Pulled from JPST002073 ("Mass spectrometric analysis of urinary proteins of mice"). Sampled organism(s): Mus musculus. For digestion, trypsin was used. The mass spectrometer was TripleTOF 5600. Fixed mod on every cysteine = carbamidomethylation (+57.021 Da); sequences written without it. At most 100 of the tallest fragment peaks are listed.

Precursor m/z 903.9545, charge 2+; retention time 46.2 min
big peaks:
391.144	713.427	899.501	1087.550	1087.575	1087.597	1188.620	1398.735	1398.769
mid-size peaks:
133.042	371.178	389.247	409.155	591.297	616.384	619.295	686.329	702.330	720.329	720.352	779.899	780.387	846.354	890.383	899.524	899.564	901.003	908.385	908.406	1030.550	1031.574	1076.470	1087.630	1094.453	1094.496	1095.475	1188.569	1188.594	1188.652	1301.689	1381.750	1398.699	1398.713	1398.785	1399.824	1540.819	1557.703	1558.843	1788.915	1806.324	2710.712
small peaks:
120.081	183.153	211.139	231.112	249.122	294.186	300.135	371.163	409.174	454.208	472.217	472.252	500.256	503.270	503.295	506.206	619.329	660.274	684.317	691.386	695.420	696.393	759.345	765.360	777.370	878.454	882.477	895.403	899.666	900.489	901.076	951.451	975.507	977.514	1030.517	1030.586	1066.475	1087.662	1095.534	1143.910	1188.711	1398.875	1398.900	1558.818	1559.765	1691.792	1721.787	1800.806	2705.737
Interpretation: FTCPLTGMWPINTLR (confidence 0.99)
Modifications: only the fixed ones | Molecular formula: C82H127N21O21S2 | Theoretical neutral mass: 1805.8957 Da | Matched intensity: 51% | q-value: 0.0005 | Stretches of unproven order: F1-T2, T13-R15
Ion assignments: 389.247 is y3; 503.295 is y4; 616.384 is y5; 713.427 is y6; 899.501 is y7; 1030.550 is y8; 1087.575 is y9; 1188.620 is y10; 1301.689 is y11; 1398.769 is y12; 1558.818 is y13; 779.899 is y13 2+; 249.122 is b2; 409.155 is b3; 506.206 is b4; 619.295 is b5; 720.329 is b6; 777.370 is b7; 908.406 is b8; 1094.496 is b9; 695.420 is y6-H2O; 696.393 is y6-NH3; 882.477 is y7-NH3; 1381.750 is y12-NH3; 231.112 is b2-H2O; 391.144 is b3-H2O; 702.330 is b6-H2O; 759.345 is b7-H2O; 890.383 is b8-H2O; 1076.470 is b9-H2O; 591.297 is a5; 371.178 is internal CPL; 500.256 is internal PLTGM; 120.081 is imm. F; 133.042 is imm. C(cam)